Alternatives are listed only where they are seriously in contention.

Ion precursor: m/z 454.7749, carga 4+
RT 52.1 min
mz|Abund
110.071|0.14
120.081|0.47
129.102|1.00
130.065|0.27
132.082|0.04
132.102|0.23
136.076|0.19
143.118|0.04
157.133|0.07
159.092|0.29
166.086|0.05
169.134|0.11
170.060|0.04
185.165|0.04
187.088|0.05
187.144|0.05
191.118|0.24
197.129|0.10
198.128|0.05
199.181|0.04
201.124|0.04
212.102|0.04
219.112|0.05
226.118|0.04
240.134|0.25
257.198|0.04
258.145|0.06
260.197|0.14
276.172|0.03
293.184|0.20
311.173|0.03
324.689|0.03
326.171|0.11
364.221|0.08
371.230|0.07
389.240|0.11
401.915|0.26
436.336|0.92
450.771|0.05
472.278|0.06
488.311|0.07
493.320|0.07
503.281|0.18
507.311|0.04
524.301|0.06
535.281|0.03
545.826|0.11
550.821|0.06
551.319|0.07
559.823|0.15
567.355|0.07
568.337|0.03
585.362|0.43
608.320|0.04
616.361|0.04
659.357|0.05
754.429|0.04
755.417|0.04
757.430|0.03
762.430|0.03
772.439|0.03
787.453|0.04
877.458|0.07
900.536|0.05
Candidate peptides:
  AFKKMGVDKIIPVEKL - 99%
Chemical formula: C85H146N20O21S
Calculated monoisotopic mass: 1815.0692 Da
Precursor error: +0.7 ppm
Matched intensity: 35%
Source protein: Microtubule-associated protein RP/EB family member 3 (MAPRE3, Q9UPY8)
Location: 81-96
Organism: Homo sapiens
Residues the ladder does not order: A1-F2, K3-V7
Annotated peaks: imm. F (120.081); y1 (132.102); a2 (191.118); b2 (219.112); y2 (260.197); y5²⁺ (293.184); internal PVE (326.171); y3-H2O (371.230); y3 (389.240); y4 (488.311); b9²⁺ (503.281); b10-H2O²⁺ (550.821); b10-H2O²⁺ 13C (551.319); b10²⁺ (559.823); y5-H2O (567.355); y5-NH3 (568.337); y5 (585.362); b11²⁺ (616.361); b7 (762.430); b8 (877.458)

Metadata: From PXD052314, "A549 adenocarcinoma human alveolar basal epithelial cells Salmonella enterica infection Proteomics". Organisms in this study: Escherichia coli and Homo sapiens. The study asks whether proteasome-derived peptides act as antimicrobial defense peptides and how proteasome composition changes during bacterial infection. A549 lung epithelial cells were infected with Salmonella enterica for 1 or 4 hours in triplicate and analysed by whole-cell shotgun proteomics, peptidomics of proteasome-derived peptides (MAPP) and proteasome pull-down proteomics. Sample details: strain: A549; material: cells. The experiment did not involve protease digestion of the sample. MS/MS on Orbitrap Exploris 480, fragmentation by HCD.